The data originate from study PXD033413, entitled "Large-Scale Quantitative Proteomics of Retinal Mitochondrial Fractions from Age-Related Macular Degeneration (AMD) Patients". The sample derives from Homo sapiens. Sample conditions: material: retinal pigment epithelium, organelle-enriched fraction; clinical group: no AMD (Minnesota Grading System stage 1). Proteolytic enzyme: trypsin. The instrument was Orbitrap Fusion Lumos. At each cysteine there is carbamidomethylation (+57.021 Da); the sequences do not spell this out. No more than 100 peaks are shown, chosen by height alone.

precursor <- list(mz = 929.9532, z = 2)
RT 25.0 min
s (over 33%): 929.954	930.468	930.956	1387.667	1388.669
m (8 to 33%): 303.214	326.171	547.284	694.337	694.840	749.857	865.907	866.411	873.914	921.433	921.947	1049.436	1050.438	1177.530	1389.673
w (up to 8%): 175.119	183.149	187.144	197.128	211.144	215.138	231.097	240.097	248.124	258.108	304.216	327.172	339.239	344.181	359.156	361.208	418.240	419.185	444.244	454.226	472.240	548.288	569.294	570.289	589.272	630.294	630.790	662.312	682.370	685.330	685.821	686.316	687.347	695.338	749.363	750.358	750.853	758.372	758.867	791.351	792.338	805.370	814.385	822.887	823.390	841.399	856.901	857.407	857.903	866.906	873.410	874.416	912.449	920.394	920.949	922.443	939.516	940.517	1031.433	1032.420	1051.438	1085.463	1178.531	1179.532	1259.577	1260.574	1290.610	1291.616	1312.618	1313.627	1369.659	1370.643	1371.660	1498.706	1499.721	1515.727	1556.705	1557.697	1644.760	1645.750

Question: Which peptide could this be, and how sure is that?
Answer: ITEQPLKEEEDEDRK, almost certain

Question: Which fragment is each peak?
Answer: 183.149 -> internal-PL-CO, 187.144 -> a2, 197.128 -> b2-H2O, 211.144 -> internal-PL, 215.138 -> b2, 231.097 -> internal-TE, 240.097 -> internal-EQ-H2O, 258.108 -> internal-EQ, 303.214 -> y2, 304.216 -> y2 iso1, 326.171 -> b3-H2O, 327.172 -> b3-H2O iso1, 339.239 -> internal-PLK, 344.181 -> b3, 359.156 -> internal-TEQ, 418.240 -> y3, 444.244 -> a4, 454.226 -> b4-H2O, 472.240 -> b4, 547.284 -> y4, 548.288 -> y4 iso1, 569.294 -> b5, 589.272 -> y9^2, 662.312 -> y5, 682.370 -> b6, 685.330 -> y11-H2O^2, 685.821 -> y11-NH3^2, 694.337 -> y11^2, 694.840 -> y11^2 iso1, 695.338 -> y11^2 iso2, 749.363 -> y12-H2O^2, 749.857 -> y12-NH3^2, 750.358 -> y12-NH3^2 iso1, 750.853 -> y12-NH3^2 iso2, 758.372 -> y12^2, 791.351 -> y6, 822.887 -> y13^2, 823.390 -> y13^2 iso1, 856.901 -> b14^2, 857.407 -> b14^2 iso1, 857.903 -> b14^2 iso2, 873.410 -> y14^2, 873.914 -> y14^2 iso1, 874.416 -> y14^2 iso2, 920.394 -> y7, 920.949 -> p-H2O^2, 921.433 -> p-NH3^2, 929.954 -> p^2, 939.516 -> b8, 940.517 -> b8 iso1, 1031.433 -> y8-H2O, 1032.420 -> y8-NH3, 1049.436 -> y8, 1050.438 -> y8 iso1, 1051.438 -> y8 iso2, 1177.530 -> y9, 1178.531 -> y9 iso1, 1179.532 -> y9 iso2, 1290.610 -> y10, 1291.616 -> y10 iso1, 1312.618 -> b11, 1313.627 -> b11 iso1, 1369.659 -> y11-H2O, 1370.643 -> y11-NH3, 1387.667 -> y11, 1388.669 -> y11 iso1, 1389.673 -> y11 iso2, 1498.706 -> y12-NH3, 1499.721 -> y12-NH3 iso1, 1515.727 -> y12, 1556.705 -> b13, 1557.697 -> b13 iso1, 1644.760 -> y13, 1645.750 -> y13 iso1

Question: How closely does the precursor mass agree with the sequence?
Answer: Compared with the calculated m/z (929.9551), the error amounts to -2.0 ppm.

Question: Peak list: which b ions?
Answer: b2, b3, b4, b5, b6, b8, b11, b13 and b14.

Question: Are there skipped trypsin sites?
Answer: 2: after K7 and R14.